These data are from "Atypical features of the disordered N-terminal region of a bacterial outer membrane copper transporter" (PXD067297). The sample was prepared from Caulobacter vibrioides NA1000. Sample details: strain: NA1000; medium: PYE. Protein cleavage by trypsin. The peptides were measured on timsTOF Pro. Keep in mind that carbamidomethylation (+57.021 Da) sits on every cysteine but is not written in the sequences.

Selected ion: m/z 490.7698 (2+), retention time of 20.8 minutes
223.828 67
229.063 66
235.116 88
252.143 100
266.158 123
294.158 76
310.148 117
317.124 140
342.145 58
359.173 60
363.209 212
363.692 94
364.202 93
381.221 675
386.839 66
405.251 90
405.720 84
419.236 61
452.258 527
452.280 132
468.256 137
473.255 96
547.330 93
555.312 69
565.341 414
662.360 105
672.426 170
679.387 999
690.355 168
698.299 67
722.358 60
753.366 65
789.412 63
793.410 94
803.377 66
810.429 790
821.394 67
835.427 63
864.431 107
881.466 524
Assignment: VAMNLAPHK
Assignment confidence: 0.99
Alternative assignments: none found
Precursor error: -2.3 ppm
Share of listed intensity explained: 65%
Bonds covered: 6 of 8
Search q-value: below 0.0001
From protein: 3-oxoacyl-[acyl-carrier-protein] synthase 2 (CCNA_01750, A0A0H3CA77)
Organism: Caulobacter vibrioides
Measured neutral mass: 979.525 Da
Order taken from the database: P7-K9
Peak assignments: 317.124 = int. AMN | 359.173 = int. MNL | 364.202 = y3-NH3 | 381.221 = y3 | 405.720 = y7++ | 419.236 = int. LAPH | 452.258 = y4 | 565.341 = y5 | 662.360 = y6-NH3 | 679.387 = y6 | 793.410 = y7-NH3 | 810.429 = y7 | 864.431 = y8-NH3 | 881.466 = y8